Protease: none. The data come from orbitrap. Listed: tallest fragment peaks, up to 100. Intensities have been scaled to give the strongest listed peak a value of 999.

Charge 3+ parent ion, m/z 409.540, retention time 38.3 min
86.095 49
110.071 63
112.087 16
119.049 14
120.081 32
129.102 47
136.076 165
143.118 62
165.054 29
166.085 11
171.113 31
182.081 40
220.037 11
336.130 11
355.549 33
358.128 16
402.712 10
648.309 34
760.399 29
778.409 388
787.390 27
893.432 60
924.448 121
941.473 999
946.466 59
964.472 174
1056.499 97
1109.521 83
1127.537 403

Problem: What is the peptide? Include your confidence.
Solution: VADHRFYRY
P(correct): 0.99
Other contenders: none close

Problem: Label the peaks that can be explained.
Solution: 182.081 y1 | 648.309 y4 | 402.712 y5^2 | 941.473 y6 | 1056.499 y7 | 1127.537 y8 | 171.113 b2 | 787.390 y5-17 | 924.448 y6-17 | 1109.521 y8-18 | 143.118 a2 | 110.071 immonium H | 112.087 immonium R-17 | 120.081 immonium F | 136.076 immonium Y

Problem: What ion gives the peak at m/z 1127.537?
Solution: m/z 1127.537 is labelled y8, which refers to the last 8 residues (ADHRFYRY), charge 1+.

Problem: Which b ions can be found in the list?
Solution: b2.

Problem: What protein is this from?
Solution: Disintegrin and metalloproteinase domain-containing protein 17 (ADAM17, P78536), residues 230 to 238.

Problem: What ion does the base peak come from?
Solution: Ion: y6. m/z: 941.473. Corresponds to the last 6 residues (HRFYRY), charge 1+.